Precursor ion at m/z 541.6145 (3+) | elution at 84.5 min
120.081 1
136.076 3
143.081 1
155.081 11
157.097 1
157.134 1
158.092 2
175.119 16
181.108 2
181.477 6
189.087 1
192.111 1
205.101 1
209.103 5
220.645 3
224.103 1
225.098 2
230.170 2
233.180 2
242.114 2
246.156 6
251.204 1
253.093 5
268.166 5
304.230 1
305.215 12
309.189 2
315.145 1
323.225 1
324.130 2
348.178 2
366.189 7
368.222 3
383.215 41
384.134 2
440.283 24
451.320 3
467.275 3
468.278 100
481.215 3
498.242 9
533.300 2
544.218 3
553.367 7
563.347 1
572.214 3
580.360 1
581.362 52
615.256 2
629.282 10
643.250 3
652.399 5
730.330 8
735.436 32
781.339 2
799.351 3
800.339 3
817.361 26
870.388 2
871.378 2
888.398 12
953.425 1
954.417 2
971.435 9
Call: [TMTpro]-YLAT[Dehydrated]ASTMDHAR
ID confidence: probable
Mods: a TMTpro tag on the N-terminus and dehydration on T4
Calculated monoisotopic mass: 1621.8207 Da
Precursor error: +0.6 ppm
Bonds covered: 11 of 11
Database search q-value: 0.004
Order taken from the database: none
Peaks accounted for:
120.081 1 n/a
136.076 3 Y immonium
143.081 1 n/a
155.081 11 internal AT[Dehydrated]
157.097 1 n/a
157.134 1 n/a
158.092 2 y1-NH3
175.119 16 y1
181.108 2 internal HA-CO
181.477 6 n/a
189.087 1 internal ST
192.111 1 y3^2
205.101 1 n/a
209.103 5 internal HA
220.645 3 n/a
224.103 1 internal T[Dehydrated]AS-H2O
225.098 2 internal DH-CO
230.170 2 n/a
233.180 2 n/a
242.114 2 internal T[Dehydrated]AS
246.156 6 y2
251.204 1 n/a
253.093 5 internal DH
268.166 5 internal LAT[Dehydrated]
304.230 1 n/a
305.215 12 whole tag
309.189 2 n/a
315.145 1 y5^2
323.225 1 n/a
324.130 2 internal DHA
348.178 2 n/a
366.189 7 y3-NH3
368.222 3 n/a
383.215 41 y3
384.134 2 internal MDH
440.283 24 a1
451.320 3 n/a
467.275 3 n/a
468.278 100 b1
481.215 3 y4-NH3
498.242 9 y4
533.300 2 n/a
544.218 3 n/a
553.367 7 a2
563.347 1 b2-H2O
572.214 3 n/a
580.360 1 n/a
581.362 52 b2
615.256 2 n/a
629.282 10 y5
643.250 3 n/a
652.399 5 b3
730.330 8 y6
735.436 32 b4
781.339 2 n/a
799.351 3 y7-H2O
800.339 3 y7-NH3
817.361 26 y7
870.388 2 y8-H2O
871.378 2 y8-NH3
888.398 12 y8
953.425 1 y9-H2O
954.417 2 y9-NH3
971.435 9 y9

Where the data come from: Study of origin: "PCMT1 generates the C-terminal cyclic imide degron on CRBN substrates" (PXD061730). The study covers Homo sapiens and Mus musculus. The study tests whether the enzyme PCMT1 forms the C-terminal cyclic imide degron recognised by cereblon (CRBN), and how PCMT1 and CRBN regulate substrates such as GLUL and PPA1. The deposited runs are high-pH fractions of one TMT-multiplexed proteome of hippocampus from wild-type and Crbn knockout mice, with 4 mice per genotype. Cleaved with trypsin. Which instrument and fragmentation? Orbitrap Eclipse and HCD.